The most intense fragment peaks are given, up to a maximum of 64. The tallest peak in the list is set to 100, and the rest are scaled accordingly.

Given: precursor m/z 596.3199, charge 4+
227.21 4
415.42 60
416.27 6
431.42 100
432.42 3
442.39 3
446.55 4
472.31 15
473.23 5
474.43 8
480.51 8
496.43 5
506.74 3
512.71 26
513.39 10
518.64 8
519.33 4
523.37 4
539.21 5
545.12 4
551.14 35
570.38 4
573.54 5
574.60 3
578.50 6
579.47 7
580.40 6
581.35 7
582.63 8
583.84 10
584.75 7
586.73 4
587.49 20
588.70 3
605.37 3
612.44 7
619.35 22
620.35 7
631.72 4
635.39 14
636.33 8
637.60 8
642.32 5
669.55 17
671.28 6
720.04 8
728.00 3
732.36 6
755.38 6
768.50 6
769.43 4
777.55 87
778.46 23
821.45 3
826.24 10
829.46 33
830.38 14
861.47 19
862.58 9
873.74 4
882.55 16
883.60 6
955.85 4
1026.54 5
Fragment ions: {"472.31": "y4", "619.35": "y5 +F", "732.36": "y6 +I", "829.46": "y7 +P", "415.42": "y7^2", "642.32": "b5", "755.38": "b6 +I", "612.44": "b11^2", "669.55": "b12^2 +N", "720.04": "b13^2 +T", "777.55": "b14^2 +D", "518.64": "b14^3", "826.24": "b15^2 +P", "551.14": "b15^3", "882.55": "b16^2 +I", "473.23": "y4 iso1", "620.35": "y5 iso1", "830.38": "y7 iso1"}
Peptide call: RWADIIKPGSVNTDPIFPNNK
Posterior probability: 99%
Modifications: none | Elemental formula: C108H168N30O31 | Calculated mass: 2381.2492 Da | Precursor error: +0.6 ppm | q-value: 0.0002 | Residues whose order the peaks leave open: R1-I5, K7-V11, P18-K21

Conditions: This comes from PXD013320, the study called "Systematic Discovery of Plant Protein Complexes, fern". Sample species: Ceratopteris richardii. Experimental condition: run type: fraction series; material: frond extract; extract: native extract, size exclusion chromatography. Proteins were proteolysed with trypsin. Instrument = Orbitrap Fusion. Expect fragment mass errors of up to 0.5 m/z.